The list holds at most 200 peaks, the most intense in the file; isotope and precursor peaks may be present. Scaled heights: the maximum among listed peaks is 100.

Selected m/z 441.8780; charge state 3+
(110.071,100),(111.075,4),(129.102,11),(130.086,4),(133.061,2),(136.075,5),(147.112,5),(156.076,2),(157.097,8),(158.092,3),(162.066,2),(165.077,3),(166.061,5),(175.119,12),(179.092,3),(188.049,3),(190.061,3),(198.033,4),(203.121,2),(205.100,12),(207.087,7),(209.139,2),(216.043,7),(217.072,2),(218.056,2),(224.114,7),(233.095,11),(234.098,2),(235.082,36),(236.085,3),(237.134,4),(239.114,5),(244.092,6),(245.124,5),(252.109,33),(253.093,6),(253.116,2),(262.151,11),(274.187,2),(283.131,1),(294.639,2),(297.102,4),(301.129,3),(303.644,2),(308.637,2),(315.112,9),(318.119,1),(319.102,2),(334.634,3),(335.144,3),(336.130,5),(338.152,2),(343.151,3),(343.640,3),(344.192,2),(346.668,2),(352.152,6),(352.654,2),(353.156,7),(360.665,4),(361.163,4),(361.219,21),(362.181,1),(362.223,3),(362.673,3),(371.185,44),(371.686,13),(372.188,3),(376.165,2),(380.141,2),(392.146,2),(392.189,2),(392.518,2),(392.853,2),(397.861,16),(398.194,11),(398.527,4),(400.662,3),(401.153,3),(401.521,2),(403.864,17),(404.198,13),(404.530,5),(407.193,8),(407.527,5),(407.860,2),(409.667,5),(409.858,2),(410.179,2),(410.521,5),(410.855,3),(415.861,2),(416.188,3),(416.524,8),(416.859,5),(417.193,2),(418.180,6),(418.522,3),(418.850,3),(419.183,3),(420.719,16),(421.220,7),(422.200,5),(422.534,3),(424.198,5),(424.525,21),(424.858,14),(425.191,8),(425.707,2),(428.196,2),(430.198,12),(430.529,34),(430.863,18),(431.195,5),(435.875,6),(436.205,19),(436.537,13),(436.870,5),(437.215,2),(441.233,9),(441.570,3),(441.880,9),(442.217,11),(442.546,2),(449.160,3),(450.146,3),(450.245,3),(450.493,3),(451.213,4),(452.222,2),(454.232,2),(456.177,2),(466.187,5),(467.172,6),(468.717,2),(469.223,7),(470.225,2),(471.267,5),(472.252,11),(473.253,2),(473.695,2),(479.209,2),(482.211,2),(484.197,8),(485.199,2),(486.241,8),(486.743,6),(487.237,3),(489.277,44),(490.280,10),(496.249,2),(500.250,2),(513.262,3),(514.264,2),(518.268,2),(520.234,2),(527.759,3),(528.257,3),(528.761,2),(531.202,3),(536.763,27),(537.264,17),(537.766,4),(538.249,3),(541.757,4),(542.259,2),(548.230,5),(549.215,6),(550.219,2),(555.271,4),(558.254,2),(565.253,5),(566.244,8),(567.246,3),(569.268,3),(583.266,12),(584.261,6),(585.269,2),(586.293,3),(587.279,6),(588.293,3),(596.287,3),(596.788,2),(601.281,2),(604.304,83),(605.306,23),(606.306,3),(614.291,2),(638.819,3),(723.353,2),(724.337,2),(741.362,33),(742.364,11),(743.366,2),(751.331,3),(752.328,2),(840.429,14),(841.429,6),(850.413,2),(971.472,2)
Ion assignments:
y(1)+ +R	175.119
y(2)+ +S	262.151
y(3)+ +V	361.219
y(4)+ +Q	489.277
y(5)+ +D	604.304
y(6)+ +H	741.362
y(6)++	371.185
y(7)+ +V	840.429
y(7)++	420.719
y(8)+ +M	971.472
y(8)++	486.241
y(9)++ +T	536.763
y(10)+++ +H	403.864
b(2)+ +NH	252.109
b(3)+ +T	353.156
b(4)+ +M	484.197
b(5)+ +V	583.266
b(6)++ +H	360.665
b(7)++ +D	418.180
b(8)++ +Q	482.211
y(1)-NH3+	158.092
y(2)-NH3+	245.124
y(3)-NH3+	344.192
y(4)-H2O+	471.267
y(4)-NH3+	472.252
y(5)-H2O+	586.293
y(5)-NH3+	587.279
y(6)-H2O+	723.353
y(6)-NH3+	724.337
y(6)-H2O++	362.181
y(6)-NH3++	362.673
y(9)-H2O++	527.759
y(10)-H2O++	596.287
b(2)-NH3+	235.082
b(3)-H2O+	335.144
b(3)-NH3+	336.130
b(4)-H2O+	466.187
b(4)-NH3+	467.172
b(5)-H2O+	565.253
b(5)-NH3+	566.244
b(5)-H2O++	283.131
b(6)-NH3++	352.152
b(7)-NH3++	409.667
b(8)-NH3++	473.695
a(2)+	224.114
a(5)+	555.271
precursor-H2O+++	435.875
precursor-NH3+++	436.205
precursor+++	441.880
internal-TM-CO	205.100
internal-VH-CO	209.139
internal-TM	233.095
internal-VH	237.134
internal-HT	239.114
internal-DQ	244.092
internal-HD	253.093
internal-HTMV	469.223
imm(H)	110.071
imm(H) isotope	111.075
internal-TM isotope	234.098
b(2)-NH3+ isotope	236.085
b(6)-NH3++ isotope	352.654
b(6)++ isotope	361.163
y(3)+ isotope	362.223
y(6)++ isotope	371.686
y(6)++ 2nd isotope	372.188
y(10)+++ isotope	404.198
y(10)+++ 2nd isotope	404.530
y(7)++ isotope	421.220
precursor-NH3+++ isotope	436.537
precursor-NH3+++ 2nd isotope	436.870
precursor+++ isotope	442.217
internal-HTMV isotope	470.225
y(4)-NH3+ isotope	473.253
b(4)+ isotope	485.199
y(8)++ isotope	486.743
y(4)+ isotope	490.280
y(9)-H2O++ isotope	528.257
y(9)-H2O++ 2nd isotope	528.761
y(9)++ isotope	537.264
y(9)++ 2nd isotope	537.766
b(5)-NH3+ isotope	567.246
y(10)-H2O++ isotope	596.788
y(5)+ isotope	605.306
y(5)+ 2nd isotope	606.306
y(6)+ isotope	742.364
y(6)+ 2nd isotope	743.366
y(7)+ isotope	841.429
Candidate: NHTMVHDQVSR
Estimated confidence: confident
Also possible: none
Modifications: none; Calculated mass: 1322.6150 Da; Error: -2.1 ppm; Share of listed intensity explained: 66%; Bond coverage: 10 of 10; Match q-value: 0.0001; Neutral mass: 1322.612 Da; Stretches of unproven order: none

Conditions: The proteins had been digested by trypsin. Acquired on LTQ Orbitrap with HCD.